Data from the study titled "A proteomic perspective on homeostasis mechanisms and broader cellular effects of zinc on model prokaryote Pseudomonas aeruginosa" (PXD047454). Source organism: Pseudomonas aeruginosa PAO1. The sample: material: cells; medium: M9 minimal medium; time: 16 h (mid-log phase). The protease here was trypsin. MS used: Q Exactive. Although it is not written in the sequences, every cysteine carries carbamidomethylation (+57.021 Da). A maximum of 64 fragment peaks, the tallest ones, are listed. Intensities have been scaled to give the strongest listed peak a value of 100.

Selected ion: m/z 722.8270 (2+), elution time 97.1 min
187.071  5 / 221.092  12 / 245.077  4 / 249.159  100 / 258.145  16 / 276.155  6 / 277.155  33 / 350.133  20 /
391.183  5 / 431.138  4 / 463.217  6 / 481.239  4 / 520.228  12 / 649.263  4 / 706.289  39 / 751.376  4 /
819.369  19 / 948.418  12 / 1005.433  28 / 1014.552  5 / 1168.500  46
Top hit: YLYGELGEEDEK
Chance of being right: 99%
Modifications: none
Precursor mass error: -0.8 ppm
Intensity explained: 96%
Cleavages seen: 9 of 11
Organism: Pseudomonas aeruginosa
Peak assignments: int(GE) = 187.071, int(YG) = 221.092, int(ED) = 245.077, a2 = 249.159, y2-H2O = 258.145, y2 = 276.155, b2 = 277.155, int(YGE) = 350.133, y3 = 391.183, int(GEED) = 431.138, int(LYGE) = 463.217, y4 = 520.228, y5 = 649.263, y6 = 706.289, y7 = 819.369, y8 = 948.418, y9 = 1005.433, y10 = 1168.500